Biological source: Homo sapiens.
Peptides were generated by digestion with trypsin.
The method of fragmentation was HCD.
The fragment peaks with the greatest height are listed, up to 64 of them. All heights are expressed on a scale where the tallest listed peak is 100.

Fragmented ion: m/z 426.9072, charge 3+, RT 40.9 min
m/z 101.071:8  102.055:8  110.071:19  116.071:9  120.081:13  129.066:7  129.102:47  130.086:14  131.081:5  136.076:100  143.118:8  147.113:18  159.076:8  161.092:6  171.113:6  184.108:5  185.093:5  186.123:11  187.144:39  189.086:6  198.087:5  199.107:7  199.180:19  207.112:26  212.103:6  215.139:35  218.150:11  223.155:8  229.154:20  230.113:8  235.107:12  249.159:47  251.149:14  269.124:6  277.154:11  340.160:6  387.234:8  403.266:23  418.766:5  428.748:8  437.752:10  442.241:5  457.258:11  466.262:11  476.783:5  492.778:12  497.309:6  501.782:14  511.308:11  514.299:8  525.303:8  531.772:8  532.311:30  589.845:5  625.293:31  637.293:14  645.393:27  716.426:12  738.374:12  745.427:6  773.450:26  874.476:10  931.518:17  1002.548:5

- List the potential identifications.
  - IYAGTGALEGKAK: 99%

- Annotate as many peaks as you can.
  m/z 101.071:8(int AG-CO)  102.055:8(imm. E)  110.071:19(?)  116.071:9(?)  120.081:13(?)  129.066:7(int AG)  129.102:47(y1-H2O)  130.086:14(y1-NH3)  131.081:5(int GT-CO)  136.076:100(imm. Y)  143.118:8(?)  147.113:18(y1)  159.076:8(int GT)  161.092:6(?)  171.113:6(?)  184.108:5(?)  185.093:5(?)  186.123:11(int GK)  187.144:39(?)  189.086:6(?)  198.087:5(?)  199.107:7(?)  199.180:19(?)  207.112:26(int YA-CO)  212.103:6(int AGT-H2O)  215.139:35(?)  218.150:11(y2)  223.155:8(?)  229.154:20(?)  230.113:8(int AGT)  235.107:12(int YA)  249.159:47(a2)  251.149:14(?)  269.124:6(?)  277.154:11(b2)  340.160:6(?)  387.234:8(y8^2)  403.266:23(y4)  418.766:5(?)  428.748:8(y9-H2O^2)  437.752:10(y9^2)  442.241:5(?)  457.258:11(y10-H2O^2)  466.262:11(y10^2)  476.783:5(?)  492.778:12(y11-H2O^2)  497.309:6(?)  501.782:14(y11^2)  511.308:11(?)  514.299:8(y5-H2O)  525.303:8(?)  531.772:8(?)  532.311:30(y5)  589.845:5(?)  625.293:31(?)  637.293:14(?)  645.393:27(y6)  716.426:12(y7)  738.374:12(?)  745.427:6(?)  773.450:26(y8)  874.476:10(?)  931.518:17(y10)  1002.548:5(y11)

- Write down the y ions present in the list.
  y1, y2, y4, y5, y6, y7, y8, y9, y10 and y11.

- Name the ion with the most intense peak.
  The identity of the m/z 136.076 peak is imm. Y: the immonium ion of tyrosine.

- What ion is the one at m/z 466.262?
  Assignment for m/z 466.262: y10^2, i.e. the last 10 residues (GTGALEGKAK), charge 2+.

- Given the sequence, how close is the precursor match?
  m/z calculated: 426.9066. Resulting error: +1.4 ppm.